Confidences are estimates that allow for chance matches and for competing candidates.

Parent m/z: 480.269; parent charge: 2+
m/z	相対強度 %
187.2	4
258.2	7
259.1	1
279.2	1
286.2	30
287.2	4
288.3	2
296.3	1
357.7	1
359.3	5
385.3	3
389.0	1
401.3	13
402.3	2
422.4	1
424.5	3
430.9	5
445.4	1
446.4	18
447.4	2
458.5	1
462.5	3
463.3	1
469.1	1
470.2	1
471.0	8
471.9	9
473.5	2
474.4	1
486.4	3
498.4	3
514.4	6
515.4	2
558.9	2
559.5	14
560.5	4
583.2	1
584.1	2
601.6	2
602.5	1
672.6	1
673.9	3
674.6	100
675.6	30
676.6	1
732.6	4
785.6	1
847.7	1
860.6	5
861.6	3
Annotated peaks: y3 359.3, y4 446.4, y5 559.5, y6 674.6, y7 860.6, y7²⁺ 430.9, b2 286.2, b3 401.3, b4 514.4, a2 258.2, a4 486.4, precursor-H2O²⁺ 471.0, b3+i 402.3, y4+i 447.4, b4+i 515.4, y5+i 560.5, y6+i 675.6, y7+i 861.6
Leading candidate: VWDISALR
Probability correct: 99%
Also possible: none in contention
Formula: C44H70N12O12
Calculated mass: 958.5236 Da
Share of listed intensity explained: 80%
Precursor neutral mass: 958.523 Da
Residues whose order the peaks leave open: A6-R8

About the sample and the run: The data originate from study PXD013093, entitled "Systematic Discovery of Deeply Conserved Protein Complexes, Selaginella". The sample originates from Selaginella moellendorffii. Sample details: run type: fraction series; material: green tissue; extract: native protein extract, size exclusion chromatography; fraction: SEC fraction 06. Peptides were produced with trypsin as the protease. Mass spectrometer used: Orbitrap Fusion Lumos. Fragments were measured at unit resolution, so match them within 0.5 m/z.